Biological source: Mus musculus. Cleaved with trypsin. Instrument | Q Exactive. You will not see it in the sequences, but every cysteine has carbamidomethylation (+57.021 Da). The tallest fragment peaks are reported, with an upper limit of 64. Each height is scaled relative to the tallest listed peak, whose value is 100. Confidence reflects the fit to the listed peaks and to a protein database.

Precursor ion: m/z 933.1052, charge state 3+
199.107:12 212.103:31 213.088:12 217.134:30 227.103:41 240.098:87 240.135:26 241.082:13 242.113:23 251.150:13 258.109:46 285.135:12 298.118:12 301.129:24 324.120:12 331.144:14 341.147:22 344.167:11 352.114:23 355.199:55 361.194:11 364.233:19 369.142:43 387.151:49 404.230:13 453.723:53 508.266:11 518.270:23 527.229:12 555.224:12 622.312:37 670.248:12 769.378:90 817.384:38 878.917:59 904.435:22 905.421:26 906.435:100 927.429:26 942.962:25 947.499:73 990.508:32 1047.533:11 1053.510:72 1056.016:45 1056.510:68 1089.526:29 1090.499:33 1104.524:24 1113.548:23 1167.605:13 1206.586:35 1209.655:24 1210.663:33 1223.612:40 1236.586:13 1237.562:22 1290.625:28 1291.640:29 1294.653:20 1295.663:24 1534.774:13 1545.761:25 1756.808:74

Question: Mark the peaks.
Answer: 361.19 y2 +WR | 508.27 y3 +F | 622.31 y4 +N | 769.38 y5 +F | 906.44 y6 +H | 453.72 y6++ | 1053.51 y7 +F | 1223.61 y9 +GI | 1294.65 y10 +A | 1756.81 y14 | 878.92 y14++ | 942.96 y15++ +K | 1056.02 y17++ +PE | 258.11 b2 +EQ | 387.15 b3 +E | 344.17 y2-NH3 | 1206.59 y9-NH3 | 1104.52 y18-NH3++ | 240.10 b2-H2O | 241.08 b2-NH3 | 369.14 b3-H2O | 555.22 b4-H2O | 670.25 b5-NH3 | 927.43 prec-NH3+++ | 199.11 int. PE-CO | 212.10 int. NP | 213.09 int. PD | 227.10 int. PE | 285.14 int. FH | 301.13 int. WN | 341.15 int. NPE | 355.20 int. PEK | 527.23 int. EWNP | 1056.51 y17++ isotope | 1295.66 y10 isotope

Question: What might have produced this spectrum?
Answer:
1. EQEWNPEKPDSYAGIFHFNFWR: 99%

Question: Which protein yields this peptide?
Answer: Calpain-5 (Capn5, O08688), residues 106 to 127.

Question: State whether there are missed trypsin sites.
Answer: Count: 0.

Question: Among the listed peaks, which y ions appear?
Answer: y2, y3, y4, y5, y6, y7, y9, y10, y14, y15 and y17.